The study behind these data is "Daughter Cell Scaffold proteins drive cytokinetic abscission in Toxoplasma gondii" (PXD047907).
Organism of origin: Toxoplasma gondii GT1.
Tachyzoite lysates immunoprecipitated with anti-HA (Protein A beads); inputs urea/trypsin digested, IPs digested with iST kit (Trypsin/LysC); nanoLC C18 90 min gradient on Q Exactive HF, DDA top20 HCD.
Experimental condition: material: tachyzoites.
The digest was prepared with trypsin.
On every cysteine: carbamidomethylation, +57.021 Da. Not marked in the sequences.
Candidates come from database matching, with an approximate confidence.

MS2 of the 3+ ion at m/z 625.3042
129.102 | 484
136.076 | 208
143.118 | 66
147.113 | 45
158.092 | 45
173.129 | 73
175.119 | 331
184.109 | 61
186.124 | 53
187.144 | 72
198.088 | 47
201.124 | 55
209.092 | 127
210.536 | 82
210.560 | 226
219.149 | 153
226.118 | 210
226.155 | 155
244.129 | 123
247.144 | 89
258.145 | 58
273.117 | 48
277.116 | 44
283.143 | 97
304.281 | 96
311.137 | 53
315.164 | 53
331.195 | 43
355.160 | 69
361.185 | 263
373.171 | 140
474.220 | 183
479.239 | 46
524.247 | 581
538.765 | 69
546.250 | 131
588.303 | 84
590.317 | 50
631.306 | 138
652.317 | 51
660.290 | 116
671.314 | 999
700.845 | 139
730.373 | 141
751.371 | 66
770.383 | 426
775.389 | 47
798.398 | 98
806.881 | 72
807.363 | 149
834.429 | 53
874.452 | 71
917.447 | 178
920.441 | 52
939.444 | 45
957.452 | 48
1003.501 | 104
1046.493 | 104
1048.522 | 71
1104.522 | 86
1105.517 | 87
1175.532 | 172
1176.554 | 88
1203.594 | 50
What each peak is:
* 175.12 = y1
* 361.19 = y3
* 524.25 = y4
* 671.31 = y5
* 770.38 = y6
* 917.45 = y7
* 1046.49 = y8
* 1175.53 = y9
* 652.32 = y10^2+
* 700.85 = y11^2+
* 751.37 = y12^2+
* 244.13 = b2
* 373.17 = b3
* 474.22 = b4
* 957.45 = b8
* 1104.52 = b9
* 1203.59 = b10
* 158.09 = y1-17
* 273.12 = y2-17
* 806.88 = y13-18^2+
* 226.12 = b2-18
* 355.16 = b3-18
* 939.44 = b8-18
* 219.15 = internal FV-28
* 226.16 = internal PK
* 247.14 = internal FV
* 258.15 = internal KE
* 277.12 = internal EF
* 283.14 = internal FY-28
* 311.14 = internal FY
* 631.31 = internal PKEEF
* 730.37 = internal PKEEFV
* 136.08 = immonium Y
* 1105.52 = b9 iso1
Sequences that fit:
1. DKETPKEEFVFYADR, 99%
Modifications: none; Molecular formula: C85H124N20O28; Error: +0.7 ppm; Matched intensity: 67%; Bonds covered: 12 of 14; Protein: Uracil phosphoribosyltransferase (uprt, Q26998); Protein's organism: Toxoplasma gondii